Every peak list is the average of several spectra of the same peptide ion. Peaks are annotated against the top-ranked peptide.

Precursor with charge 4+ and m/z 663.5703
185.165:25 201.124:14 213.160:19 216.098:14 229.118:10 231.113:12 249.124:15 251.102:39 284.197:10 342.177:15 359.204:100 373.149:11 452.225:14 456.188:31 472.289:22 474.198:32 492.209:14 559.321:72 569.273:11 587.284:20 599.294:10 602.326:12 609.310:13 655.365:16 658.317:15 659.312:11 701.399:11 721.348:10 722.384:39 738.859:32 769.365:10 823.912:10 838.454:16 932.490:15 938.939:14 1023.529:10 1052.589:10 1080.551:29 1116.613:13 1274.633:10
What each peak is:
- 201.124: SL internal
- 216.098: NT internal
- 249.124: a2
- 251.102: YS internal
- 284.197: IAV internal
- 342.177: y3-17
- 359.204: y3
- 373.149: b3-18
- 472.289: y4
- 474.198: b4-18
- 492.209: b4
- 559.321: y5
- 587.284: b5-18
- 609.310: y11^2+
- 658.317: b6-18
- 659.312: y19^3+
- 722.384: y6
- 738.859: y14^2+
- 823.912: y16^2+
- 938.939: y18^2+
- 1023.529: y9
- 1080.551: y10
- 1274.633: y12
Candidate sequences:
1. EFNTIAVDDGIAMGHGGMLYSLPSR (very high)
Mods: none | Cleavages seen: 13 of 24 | Order not fixed by the main ion series: E1-T4, I5-A6, G10-I11, A12-M13, G17-L19, P23-R25

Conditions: The sample originates from Escherichia coli. Method used for fragmentation: HCD.